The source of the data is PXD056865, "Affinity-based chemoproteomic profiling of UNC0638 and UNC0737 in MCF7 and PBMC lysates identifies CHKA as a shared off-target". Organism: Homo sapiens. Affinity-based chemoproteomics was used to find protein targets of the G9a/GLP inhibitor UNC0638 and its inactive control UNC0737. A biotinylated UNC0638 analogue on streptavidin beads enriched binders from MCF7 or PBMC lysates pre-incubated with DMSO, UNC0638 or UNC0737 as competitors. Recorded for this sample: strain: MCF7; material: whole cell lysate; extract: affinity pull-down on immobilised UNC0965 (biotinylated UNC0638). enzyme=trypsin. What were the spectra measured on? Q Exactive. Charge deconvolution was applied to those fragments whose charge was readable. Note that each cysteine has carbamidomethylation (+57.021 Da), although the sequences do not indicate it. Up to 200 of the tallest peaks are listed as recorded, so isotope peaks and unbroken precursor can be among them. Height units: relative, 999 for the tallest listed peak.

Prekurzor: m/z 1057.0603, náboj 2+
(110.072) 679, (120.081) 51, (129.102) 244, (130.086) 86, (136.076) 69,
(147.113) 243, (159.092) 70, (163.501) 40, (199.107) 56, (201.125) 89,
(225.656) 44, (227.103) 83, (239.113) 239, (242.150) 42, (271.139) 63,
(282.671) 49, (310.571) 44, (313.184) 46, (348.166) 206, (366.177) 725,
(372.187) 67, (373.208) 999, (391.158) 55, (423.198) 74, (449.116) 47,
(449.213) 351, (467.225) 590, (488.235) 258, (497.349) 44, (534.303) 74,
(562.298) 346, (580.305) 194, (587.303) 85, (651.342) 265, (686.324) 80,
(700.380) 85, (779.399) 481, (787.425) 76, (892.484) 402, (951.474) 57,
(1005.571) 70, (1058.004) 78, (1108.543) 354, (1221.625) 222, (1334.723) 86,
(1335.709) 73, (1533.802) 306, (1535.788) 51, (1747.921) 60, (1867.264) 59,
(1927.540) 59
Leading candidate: DIHTLAQLISAYSLVDPEK (confidence 0.99)
Formula: C95H153N23O31; Mass error: -2.0 ppm; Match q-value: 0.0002; Protein match: Signal recognition particle subunit SRP72 (SRP72, O76094); Precursor neutral mass: 2112.106 Da; Order not shown by the fragments: D1-H3, S10-Y12, P17-E18
Ions assigned: 110.072 is immonium H, 129.102 is y1-H2O, 130.086 is y1-NH3, 136.076 is immonium Y, 147.113 is y1, 199.107 is int(PE-CO), 201.125 is a2, 227.103 is int(PE), 239.113 is int(HT), 242.150 is int(QL), 313.184 is int(LAQ), 348.166 is b3-H2O, 366.177 is b3, 373.208 is y3, 449.213 is b4-H2O, 467.225 is b4, 488.235 is y4, 562.298 is b5-H2O, 580.305 is b5, 587.303 is y5, 651.342 is b6, 700.380 is y6, 779.399 is b7, 787.425 is y7, 892.484 is b8, 1005.571 is b9, 1108.543 is y10, 1221.625 is y11, 1334.723 is y12, 1533.802 is y14, 1747.921 is y16